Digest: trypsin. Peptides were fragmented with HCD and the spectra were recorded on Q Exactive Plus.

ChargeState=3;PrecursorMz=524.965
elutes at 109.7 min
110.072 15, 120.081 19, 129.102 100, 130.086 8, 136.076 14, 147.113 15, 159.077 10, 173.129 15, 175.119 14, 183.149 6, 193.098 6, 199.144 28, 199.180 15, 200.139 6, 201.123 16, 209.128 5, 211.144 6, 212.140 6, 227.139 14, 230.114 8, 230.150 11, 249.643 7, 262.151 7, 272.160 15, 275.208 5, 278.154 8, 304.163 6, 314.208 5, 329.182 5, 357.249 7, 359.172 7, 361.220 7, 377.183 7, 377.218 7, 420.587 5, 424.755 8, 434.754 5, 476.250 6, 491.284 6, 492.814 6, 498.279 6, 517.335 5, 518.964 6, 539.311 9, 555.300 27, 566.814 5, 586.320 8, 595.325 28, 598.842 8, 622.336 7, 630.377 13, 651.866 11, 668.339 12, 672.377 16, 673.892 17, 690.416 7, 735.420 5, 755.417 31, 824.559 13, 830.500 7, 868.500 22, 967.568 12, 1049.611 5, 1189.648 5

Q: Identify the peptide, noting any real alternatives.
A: TKFTQVLSIGHVSR
Certainty: 99%

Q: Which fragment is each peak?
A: 110.072 (imm. H); 120.081 (imm. F); 175.119 (y1); 212.140 (b2-H2O); 230.150 (b2); 249.643 (y4++); 262.151 (y2); 278.154 (y5++); 314.208 (internal-LSI); 329.182 (internal-TQV); 359.172 (internal-FTQ-H2O); 361.220 (y3); 377.183 (internal-FTQ); 377.218 (b3); 434.754 (y8++); 476.250 (internal-FTQV); 491.284 (y13+++); 498.279 (y4); 518.964 (prec-H2O+++); 539.311 (y10-H2O++); 555.300 (y5); 598.842 (y11++); 672.377 (y12++); 755.417 (y7); 868.500 (y8); 967.568 (y9)